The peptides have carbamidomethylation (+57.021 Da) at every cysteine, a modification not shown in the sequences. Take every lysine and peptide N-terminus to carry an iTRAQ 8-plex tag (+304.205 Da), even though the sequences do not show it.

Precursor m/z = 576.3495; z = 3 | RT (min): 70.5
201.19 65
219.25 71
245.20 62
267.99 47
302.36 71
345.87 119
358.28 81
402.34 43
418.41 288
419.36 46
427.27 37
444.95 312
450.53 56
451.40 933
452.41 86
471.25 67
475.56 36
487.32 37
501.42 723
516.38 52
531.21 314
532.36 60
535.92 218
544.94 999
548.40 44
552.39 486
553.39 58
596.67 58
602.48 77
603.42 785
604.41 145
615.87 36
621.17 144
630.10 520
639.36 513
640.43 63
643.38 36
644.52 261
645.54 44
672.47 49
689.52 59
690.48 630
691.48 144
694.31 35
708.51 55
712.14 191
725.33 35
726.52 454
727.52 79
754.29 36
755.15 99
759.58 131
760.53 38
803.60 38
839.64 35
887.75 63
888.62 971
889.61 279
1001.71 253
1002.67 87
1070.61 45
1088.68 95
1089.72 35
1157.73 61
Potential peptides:
1) ILLDELSSTK (99%)
Precursor mass error: -4.1 ppm
Intensity explained: 67%
Bonds covered: 8 of 9
Neutral mass: 1726.027 Da
Ions assigned:
- b1+, 418.41
- b1+ iso1, 419.36
- b5++, 444.95
- y1+, 451.40
- y1+ iso1, 452.41
- b6++, 501.42
- b7-H2O++, 535.92
- b7++, 544.94
- y2+, 552.39
- y2+ iso1, 553.39
- b9-H2O++, 630.10
- y3+ or b9++, 639.36
- b3+, 644.52
- b3+ iso1, 645.54
- y4-H2O+, 708.51
- y4+, 726.52
- y4+ iso1, 727.52
- b4+, 759.58
- b4+ iso1, 760.53
- y5+, 839.64
- b5+, 888.62
- b5+ iso1, 889.61
- b6+, 1001.71
- b6+ iso1, 1002.67
- b7+, 1088.68
- b7+ iso1, 1089.72
- b8-H2O+, 1157.73

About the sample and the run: Sampled organism(s): Rattus rattus. Sample conditions: material: INS-1E insulinoma cells; strain: INS-1E. The peptides result from digestion with trypsin. How were the spectra acquired? On LTQ Orbitrap Velos, using CID. MS2 resolution: low (0.5 m/z tolerance).